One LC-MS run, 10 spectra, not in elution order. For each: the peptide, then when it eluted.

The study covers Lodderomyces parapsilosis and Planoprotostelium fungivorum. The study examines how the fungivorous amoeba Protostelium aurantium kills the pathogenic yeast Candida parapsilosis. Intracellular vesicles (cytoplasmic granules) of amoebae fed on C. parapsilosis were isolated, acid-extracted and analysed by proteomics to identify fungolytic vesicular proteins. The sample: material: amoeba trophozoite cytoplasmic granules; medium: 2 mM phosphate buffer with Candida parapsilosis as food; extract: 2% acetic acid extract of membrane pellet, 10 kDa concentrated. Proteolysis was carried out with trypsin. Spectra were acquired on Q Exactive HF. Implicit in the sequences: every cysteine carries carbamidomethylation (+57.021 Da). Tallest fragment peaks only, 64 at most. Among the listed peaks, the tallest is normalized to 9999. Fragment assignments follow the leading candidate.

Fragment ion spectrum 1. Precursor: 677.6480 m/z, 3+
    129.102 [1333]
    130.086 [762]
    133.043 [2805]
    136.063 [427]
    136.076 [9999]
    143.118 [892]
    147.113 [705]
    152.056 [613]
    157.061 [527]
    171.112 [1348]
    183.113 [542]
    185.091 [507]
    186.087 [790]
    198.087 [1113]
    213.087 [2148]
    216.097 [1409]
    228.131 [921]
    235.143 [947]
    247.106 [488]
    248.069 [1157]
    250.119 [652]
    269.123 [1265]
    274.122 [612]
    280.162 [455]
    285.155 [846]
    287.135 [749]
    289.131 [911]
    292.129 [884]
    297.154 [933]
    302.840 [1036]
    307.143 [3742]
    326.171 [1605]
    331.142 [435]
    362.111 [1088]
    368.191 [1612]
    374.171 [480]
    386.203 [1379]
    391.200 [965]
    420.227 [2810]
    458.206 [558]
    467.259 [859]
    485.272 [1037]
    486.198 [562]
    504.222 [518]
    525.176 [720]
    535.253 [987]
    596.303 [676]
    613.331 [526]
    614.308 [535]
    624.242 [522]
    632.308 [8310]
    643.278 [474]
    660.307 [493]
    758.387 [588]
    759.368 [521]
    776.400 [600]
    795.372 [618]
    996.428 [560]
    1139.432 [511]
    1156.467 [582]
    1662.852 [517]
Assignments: 129.102 y1-H2O; 130.086 y1-NH3; 133.043 imm. C(cam); 136.076 imm. Y; 143.118 a2; 147.113 y1; 171.112 b2; 185.091 internal-PD-CO; 186.087 internal-AN; 198.087 internal-NT-H2O; 213.087 internal-PD; 216.097 internal-NT; 248.069 internal-CS; 269.123 internal-ANT-H2O; 274.122 internal-LC; 285.155 b3; 287.135 internal-ANT; 289.131 y2-H2O; 292.129 internal-QY; 307.143 y2; 326.171 internal-PDL; 362.111 internal-CSN; 368.191 b4-H2O; 386.203 b4; 391.200 internal-VQY; 420.227 y3; 467.259 b5-H2O; 485.272 b5; 486.198 internal-PDLC; 525.176 internal-CSNY; 535.253 y4; 596.303 b6-NH3; 613.331 b6; 632.308 y5; 758.387 b7-H2O; 759.368 b7-NH3; 776.400 b7; 795.372 y6; 1156.467 y9
Call: VANTVQYVCSNYPDLCK
Certainty: 99%
Retention time: 48.8 min

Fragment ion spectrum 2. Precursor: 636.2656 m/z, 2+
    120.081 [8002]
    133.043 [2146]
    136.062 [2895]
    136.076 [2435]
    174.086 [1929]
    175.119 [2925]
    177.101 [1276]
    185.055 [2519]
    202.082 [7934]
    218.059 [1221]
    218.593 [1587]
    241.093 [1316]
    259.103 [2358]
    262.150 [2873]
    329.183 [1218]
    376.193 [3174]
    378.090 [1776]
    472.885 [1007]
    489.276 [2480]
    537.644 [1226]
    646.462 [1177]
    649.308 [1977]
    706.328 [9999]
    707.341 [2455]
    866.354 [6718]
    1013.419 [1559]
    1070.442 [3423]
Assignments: 120.081 imm. F; 133.043 imm. C(cam); 174.086 a2; 175.119 y1; 185.055 b2-NH3; 202.082 b2; 218.059 internal-CG; 241.093 b3-H2O; 259.103 b3; 376.193 y3; 378.090 internal-CGC; 489.276 y4; 649.308 y5; 706.328 y6; 866.354 y7; 1013.419 y8; 1070.442 y9
Call: NSGFCGCISNR
Certainty: 99%
Retention time: 24.7 min

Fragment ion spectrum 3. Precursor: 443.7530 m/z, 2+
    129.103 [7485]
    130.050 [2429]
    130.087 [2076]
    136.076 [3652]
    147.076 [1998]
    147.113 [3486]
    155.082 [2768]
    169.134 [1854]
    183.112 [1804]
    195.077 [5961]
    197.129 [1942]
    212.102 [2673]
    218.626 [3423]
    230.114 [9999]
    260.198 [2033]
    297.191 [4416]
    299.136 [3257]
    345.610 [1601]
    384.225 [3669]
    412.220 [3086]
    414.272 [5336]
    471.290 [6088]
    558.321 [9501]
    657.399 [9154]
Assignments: 129.103 y1-H2O; 130.087 y1-NH3; 147.113 y1; 155.082 internal-GP; 212.102 b2-H2O; 230.114 b2; 260.198 y2; 299.136 internal-SGPG; 384.225 y8-H2O 2+; 414.272 y4; 471.290 y5; 558.321 y6; 657.399 y7
Call: TQVSGPGIK
Certainty: 99%
Retention time: 18.1 min

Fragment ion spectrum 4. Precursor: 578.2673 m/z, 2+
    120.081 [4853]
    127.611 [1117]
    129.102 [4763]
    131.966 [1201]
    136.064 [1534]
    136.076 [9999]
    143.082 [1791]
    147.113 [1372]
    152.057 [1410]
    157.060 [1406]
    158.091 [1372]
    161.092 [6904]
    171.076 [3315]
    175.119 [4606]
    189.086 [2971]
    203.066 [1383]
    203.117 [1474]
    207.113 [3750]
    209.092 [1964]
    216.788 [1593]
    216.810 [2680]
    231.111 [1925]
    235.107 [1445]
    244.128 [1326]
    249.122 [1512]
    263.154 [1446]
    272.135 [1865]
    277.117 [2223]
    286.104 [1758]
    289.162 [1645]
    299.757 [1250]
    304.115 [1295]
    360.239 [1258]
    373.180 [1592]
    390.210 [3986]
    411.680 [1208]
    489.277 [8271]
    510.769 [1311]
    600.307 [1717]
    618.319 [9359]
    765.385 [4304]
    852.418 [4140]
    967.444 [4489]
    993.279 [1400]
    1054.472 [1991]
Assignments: 120.081 imm. F; 158.091 y1-NH3; 161.092 a2; 171.076 b2-H2O; 175.119 y1; 189.086 b2; 203.066 internal-SD; 207.113 internal-SF-CO; 235.107 internal-SF; 249.122 internal-FE-CO; 272.135 y2-NH3; 277.117 internal-FE; 286.104 b3-H2O; 289.162 y2; 304.115 b3; 373.180 y3-NH3; 390.210 y3; 489.277 y4; 600.307 y5-H2O; 618.319 y5; 765.385 y6; 852.418 y7; 967.444 y8; 1054.472 y9
Call: TSDSFEVTNR
Certainty: 99%
Retention time: 24.6 min

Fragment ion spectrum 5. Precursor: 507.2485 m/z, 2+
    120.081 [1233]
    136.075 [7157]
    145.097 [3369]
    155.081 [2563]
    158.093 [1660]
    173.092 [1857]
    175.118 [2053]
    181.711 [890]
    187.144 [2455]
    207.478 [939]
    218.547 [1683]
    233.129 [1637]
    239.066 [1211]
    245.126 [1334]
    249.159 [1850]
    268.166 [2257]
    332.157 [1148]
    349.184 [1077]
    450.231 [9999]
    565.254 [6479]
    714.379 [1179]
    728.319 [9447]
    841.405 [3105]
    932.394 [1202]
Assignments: 136.075 imm. Y; 145.097 a2; 155.081 b2-H2O; 158.093 y1-NH3; 173.092 b2; 175.118 y1; 245.126 y2-NH3; 268.166 b3-H2O; 332.157 y3-NH3; 349.184 y3; 450.231 y4; 565.254 y5; 728.319 y6; 841.405 y7
Call: ATLYDTSSR
Certainty: 99%
Retention time: 19.9 min

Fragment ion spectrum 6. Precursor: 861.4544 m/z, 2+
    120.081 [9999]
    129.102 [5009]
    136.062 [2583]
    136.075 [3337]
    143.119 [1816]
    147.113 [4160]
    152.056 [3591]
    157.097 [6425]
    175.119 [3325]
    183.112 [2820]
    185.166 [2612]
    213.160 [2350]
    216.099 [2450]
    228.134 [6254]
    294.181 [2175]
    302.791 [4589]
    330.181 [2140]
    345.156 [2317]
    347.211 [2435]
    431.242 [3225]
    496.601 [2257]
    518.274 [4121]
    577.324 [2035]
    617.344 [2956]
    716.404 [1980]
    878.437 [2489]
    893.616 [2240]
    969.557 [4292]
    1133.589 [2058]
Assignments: 120.081 imm. F; 129.102 a2; 136.075 imm. Y; 147.113 y1; 157.097 b2; 216.099 internal-SQ; 228.134 b3; 294.181 y2; 431.242 y3; 518.274 y4; 617.344 y5; 716.404 y6; 969.557 y9
Call: VGAFSQYGPVVVSHFK
Certainty: 99%
Retention time: 54.0 min

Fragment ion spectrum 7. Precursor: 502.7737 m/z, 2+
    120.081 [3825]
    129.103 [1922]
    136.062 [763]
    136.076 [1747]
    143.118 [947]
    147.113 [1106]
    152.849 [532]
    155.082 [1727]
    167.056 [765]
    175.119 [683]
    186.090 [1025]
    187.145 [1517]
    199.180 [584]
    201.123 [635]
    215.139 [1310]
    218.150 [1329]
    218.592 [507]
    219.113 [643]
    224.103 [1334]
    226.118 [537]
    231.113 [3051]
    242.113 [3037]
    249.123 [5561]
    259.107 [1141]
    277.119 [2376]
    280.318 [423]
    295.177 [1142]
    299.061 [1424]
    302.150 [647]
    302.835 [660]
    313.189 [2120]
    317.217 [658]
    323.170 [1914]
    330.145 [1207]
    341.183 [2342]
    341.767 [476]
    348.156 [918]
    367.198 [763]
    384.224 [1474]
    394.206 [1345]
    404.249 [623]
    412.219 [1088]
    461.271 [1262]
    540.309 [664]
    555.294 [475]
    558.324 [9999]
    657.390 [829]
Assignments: 120.081 imm. F; 129.103 y1-H2O; 147.113 y1; 155.082 internal-PG; 201.123 y2-NH3; 218.150 y2; 219.113 internal-FA; 224.103 internal-PGS-H2O; 242.113 internal-PGS; 249.123 a2; 259.107 b2-H2O; 277.119 b2; 317.217 y3; 330.145 b3-H2O; 341.183 internal-VPGS; 348.156 b3; 404.249 y4; 412.219 internal-PGSVA; 461.271 y5; 540.309 y6-H2O; 558.324 y6; 657.390 y7
Call: EFAVPGSVAK
Certainty: 99%
Retention time: 37.1 min

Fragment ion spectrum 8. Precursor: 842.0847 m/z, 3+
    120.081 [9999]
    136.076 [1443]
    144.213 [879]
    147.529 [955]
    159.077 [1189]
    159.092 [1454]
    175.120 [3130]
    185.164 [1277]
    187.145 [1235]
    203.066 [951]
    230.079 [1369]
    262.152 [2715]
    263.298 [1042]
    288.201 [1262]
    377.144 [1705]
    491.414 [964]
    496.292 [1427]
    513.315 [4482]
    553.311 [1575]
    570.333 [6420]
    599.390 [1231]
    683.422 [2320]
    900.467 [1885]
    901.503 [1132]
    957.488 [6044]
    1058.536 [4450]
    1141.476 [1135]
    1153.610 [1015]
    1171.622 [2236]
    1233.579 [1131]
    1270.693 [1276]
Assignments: 120.081 imm. F; 159.077 internal-SA; 175.120 y1; 203.066 b2; 230.079 internal-ND; 288.201 y2; 377.144 internal-NDF; 496.292 y4-NH3; 513.315 y4; 553.311 y5-NH3; 570.333 y5; 683.422 y6; 900.467 y8; 957.488 y9; 1058.536 y10; 1141.476 b11; 1153.610 y11-H2O; 1171.622 y11; 1270.693 y12
Call: SDFGSSALNDFIVLTGGCLGPQIR
Certainty: 99%
Retention time: 84.9 min

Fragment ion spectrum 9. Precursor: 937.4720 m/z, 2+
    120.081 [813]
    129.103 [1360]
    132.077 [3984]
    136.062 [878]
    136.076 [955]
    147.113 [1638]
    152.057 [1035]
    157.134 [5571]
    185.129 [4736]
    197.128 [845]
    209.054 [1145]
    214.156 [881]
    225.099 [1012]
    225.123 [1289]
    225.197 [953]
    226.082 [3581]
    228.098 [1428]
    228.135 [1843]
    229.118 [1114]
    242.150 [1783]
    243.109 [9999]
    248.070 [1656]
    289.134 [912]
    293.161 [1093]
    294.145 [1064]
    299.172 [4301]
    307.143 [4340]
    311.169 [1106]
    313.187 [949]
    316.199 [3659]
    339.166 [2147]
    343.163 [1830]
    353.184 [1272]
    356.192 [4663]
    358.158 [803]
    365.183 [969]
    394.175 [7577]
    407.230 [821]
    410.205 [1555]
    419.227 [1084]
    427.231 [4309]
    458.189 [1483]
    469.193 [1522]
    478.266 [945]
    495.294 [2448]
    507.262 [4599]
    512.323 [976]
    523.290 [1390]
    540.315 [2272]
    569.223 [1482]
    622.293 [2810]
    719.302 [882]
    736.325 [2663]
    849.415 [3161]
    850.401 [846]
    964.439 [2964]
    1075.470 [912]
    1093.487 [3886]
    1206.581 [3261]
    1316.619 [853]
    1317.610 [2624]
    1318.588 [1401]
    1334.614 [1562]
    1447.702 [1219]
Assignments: 129.103 y1-H2O; 147.113 y1; 157.134 a2; 185.129 b2; 214.156 internal-QL-CO; 228.135 internal-LN; 229.118 internal-DL; 242.150 internal-QL; 243.109 internal-NQ; 248.070 internal-SC; 289.134 y2-H2O; 299.172 b3; 307.143 y2; 343.163 internal-DLN; 356.192 internal-LNQ; 358.158 internal-IED; 394.175 y3; 410.205 b4-NH3; 427.231 b4; 458.189 internal-DLND; 507.262 y4; 512.323 a5; 523.290 b5-NH3; 540.315 b5; 622.293 y5; 719.302 y6-NH3; 736.325 y6; 849.415 y7; 964.439 y8; 1075.470 y9-H2O; 1093.487 y9; 1206.581 y10; 1316.619 y11-H2O; 1317.610 y11-NH3; 1334.614 y11; 1447.702 y12
Call: ALNQLQIEDLNDLSCK
Certainty: 99%
Retention time: 58.3 min

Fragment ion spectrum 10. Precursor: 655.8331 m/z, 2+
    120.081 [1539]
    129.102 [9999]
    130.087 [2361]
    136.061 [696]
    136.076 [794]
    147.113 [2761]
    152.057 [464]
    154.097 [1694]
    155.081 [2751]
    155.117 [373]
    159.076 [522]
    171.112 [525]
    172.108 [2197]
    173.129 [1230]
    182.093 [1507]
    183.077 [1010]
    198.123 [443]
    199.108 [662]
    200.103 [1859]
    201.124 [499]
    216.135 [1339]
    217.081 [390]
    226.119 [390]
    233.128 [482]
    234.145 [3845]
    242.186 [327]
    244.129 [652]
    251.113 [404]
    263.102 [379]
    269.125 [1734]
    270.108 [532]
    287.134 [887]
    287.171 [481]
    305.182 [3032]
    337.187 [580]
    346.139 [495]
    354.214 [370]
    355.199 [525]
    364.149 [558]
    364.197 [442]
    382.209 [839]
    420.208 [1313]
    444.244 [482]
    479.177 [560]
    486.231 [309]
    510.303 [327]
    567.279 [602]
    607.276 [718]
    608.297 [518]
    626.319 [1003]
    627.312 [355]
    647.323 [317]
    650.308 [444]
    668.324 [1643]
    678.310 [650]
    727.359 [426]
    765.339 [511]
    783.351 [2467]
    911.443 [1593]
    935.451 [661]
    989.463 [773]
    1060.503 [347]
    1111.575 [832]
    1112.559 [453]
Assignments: 120.081 imm. F; 129.102 y1-H2O; 130.087 y1-NH3; 147.113 y1; 159.076 internal-AS; 172.108 a2; 173.129 internal-SL-CO; 182.093 b2-H2O; 183.077 b2-NH3; 200.103 b2; 201.124 internal-SL; 216.135 y2-H2O; 217.081 internal-DT; 234.145 y2; 242.186 internal-LK; 244.129 internal-KD; 263.102 internal-FD; 269.125 b3-H2O; 270.108 b3-NH3; 287.134 b3; 287.171 y3-H2O; 305.182 y3; 346.139 internal-DTF-H2O; 364.149 internal-DTF; 382.209 b4-H2O; 420.208 y4; 444.244 internal-SLKD; 479.177 internal-DTFD; 510.303 b5-H2O; 567.279 y5; 626.319 b6-NH3; 647.323 precursor-NH3 2+; 650.308 y6-H2O; 668.324 y6; 727.359 b7-NH3; 765.339 y7-H2O; 783.351 y7; 911.443 y8; 989.463 b9-NH3; 1060.503 b10-NH3
Call: QASLKDTFDASK
Certainty: 99%
Retention time: 29.5 min